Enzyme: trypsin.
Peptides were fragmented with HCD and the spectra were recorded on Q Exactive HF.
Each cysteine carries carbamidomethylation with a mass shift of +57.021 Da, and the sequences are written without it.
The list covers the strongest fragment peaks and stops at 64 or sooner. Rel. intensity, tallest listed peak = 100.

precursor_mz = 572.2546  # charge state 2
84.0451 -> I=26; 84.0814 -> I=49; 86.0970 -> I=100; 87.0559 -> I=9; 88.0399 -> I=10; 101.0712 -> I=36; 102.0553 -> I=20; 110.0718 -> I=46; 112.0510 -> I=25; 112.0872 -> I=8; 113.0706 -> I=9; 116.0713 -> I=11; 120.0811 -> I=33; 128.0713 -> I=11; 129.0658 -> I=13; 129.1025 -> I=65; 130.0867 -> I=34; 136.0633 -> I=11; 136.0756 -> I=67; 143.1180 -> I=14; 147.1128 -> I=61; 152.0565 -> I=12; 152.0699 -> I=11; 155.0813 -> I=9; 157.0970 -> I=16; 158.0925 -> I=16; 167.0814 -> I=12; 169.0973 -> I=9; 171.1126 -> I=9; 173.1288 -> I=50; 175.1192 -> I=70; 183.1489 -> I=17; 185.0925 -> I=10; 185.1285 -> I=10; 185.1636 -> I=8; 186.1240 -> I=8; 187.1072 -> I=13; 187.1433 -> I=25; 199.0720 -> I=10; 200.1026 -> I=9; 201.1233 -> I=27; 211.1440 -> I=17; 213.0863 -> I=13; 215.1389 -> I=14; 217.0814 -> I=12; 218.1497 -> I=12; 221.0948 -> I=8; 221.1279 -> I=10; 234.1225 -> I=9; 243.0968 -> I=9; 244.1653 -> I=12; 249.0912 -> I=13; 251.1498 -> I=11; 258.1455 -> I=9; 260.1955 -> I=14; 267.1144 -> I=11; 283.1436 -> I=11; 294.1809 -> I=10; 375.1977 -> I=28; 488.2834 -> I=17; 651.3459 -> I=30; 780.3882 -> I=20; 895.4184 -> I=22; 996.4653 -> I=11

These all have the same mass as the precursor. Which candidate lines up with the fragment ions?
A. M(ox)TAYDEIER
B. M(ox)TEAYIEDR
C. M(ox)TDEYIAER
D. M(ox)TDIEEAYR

C
How many b and y ions does each candidate match? 4 for A, 4 for B, 8 for C and 5 for D.

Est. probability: 99%
Fragment assignments:
E-H2O immonium	84.0451
L/I immonium	86.0970
D immonium	88.0399
E immonium	102.0553
R-NH3 immonium	112.0872
Y immonium	136.0756
y1-NH3	158.0925
y1	175.1192
b2-CH4SO	185.0925
a2	221.0948
b2	249.0912
y3	375.1977
y4	488.2834
y5	651.3459
y6	780.3882
y7	895.4184
y8	996.4653